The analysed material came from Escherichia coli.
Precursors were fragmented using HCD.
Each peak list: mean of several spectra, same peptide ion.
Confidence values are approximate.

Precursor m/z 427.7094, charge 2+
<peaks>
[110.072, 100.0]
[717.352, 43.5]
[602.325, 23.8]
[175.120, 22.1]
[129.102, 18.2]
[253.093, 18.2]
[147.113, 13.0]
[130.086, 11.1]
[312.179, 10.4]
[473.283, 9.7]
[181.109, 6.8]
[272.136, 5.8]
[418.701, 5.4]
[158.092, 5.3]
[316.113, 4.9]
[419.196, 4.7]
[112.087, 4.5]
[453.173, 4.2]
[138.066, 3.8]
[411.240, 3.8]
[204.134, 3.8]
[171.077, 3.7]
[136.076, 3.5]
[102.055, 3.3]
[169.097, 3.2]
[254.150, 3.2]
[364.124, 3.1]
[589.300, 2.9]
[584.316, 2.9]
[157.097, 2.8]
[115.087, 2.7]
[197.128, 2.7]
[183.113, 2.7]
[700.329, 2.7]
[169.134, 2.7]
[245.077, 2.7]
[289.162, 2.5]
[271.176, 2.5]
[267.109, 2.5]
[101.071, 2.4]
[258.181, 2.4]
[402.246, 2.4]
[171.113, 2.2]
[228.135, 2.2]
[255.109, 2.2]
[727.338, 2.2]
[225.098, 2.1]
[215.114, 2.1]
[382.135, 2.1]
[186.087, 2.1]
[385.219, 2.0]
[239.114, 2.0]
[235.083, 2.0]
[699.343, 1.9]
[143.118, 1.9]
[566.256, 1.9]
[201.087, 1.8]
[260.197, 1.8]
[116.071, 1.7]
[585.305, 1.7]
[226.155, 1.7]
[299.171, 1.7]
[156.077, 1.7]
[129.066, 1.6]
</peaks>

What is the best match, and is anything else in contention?
HDEALNR (almost certain, 99%)

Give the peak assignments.
imm. E 102.055
imm. H 110.072
imm. R-NH3 112.087
y1-NH3 158.092
y1 175.120
internal EA 201.087
a2 225.098
internal LN 228.135
b2-H2O 235.083
internal DE 245.077
b2 253.093
y2-NH3 272.136
y2 289.162
internal ALN 299.171
internal DEA 316.113
b3-H2O 364.124
b3 382.135
y3-NH3 385.219
y3 402.246
precursor-H2O++ 418.701
precursor-NH3++ 419.196
b4 453.173
y4 473.283
b5 566.256
y5-H2O 584.316
y5 602.325
y6-H2O 699.343
y6-NH3 700.329
y6 717.352

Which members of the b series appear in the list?
b2, b3, b4 and b5.

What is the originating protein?
tRNA 5-methylaminomethyl-2-thiouridine biosynthesis bifunctional protein MnmC (mnmC, P77182), residues 318 to 324.

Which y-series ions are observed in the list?
y1, y2, y3, y4, y5 and y6.

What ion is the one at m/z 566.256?
Ion b5 is the peak at m/z 566.256: the first 5 residues (HDEAL), charge 1+.